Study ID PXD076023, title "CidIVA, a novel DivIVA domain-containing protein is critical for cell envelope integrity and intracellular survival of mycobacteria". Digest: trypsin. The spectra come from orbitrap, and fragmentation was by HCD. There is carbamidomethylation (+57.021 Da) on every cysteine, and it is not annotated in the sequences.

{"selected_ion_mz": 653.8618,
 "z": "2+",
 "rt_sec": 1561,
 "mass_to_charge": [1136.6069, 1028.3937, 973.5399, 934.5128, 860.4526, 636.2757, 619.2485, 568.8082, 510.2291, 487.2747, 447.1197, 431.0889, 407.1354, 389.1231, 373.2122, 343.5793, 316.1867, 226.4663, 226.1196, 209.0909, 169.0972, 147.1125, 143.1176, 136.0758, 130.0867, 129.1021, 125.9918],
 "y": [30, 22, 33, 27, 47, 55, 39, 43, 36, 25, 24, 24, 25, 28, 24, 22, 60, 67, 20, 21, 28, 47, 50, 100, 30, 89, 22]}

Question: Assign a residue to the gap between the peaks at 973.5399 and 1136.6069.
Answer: The gap amounts to 163.0670; the matching residue is tyrosine (Y) at residue mass 163.0633.

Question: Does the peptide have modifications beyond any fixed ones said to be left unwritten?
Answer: No modification to report.

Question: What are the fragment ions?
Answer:
ion	m/z
y1 +K	147.1125
y3 +PE	373.2122
y7	860.4526
y8 +L	973.5399
y8²⁺	487.2747
y9 +Y	1136.6069
y9²⁺	568.8082
b8	934.5128
y1-H2O	129.1021
y1-NH3	130.0867
a2	143.1176
int(PA)	169.0972
immonium Y	136.0758

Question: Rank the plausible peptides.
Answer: GLYLYRPAPEK
Probability correct: 0.99
Other candidates: none

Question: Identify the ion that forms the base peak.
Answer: Ion: immonium Y. m/z: 136.0758. Corresponds to the immonium ion of tyrosine.

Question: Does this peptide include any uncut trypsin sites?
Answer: No site was missed.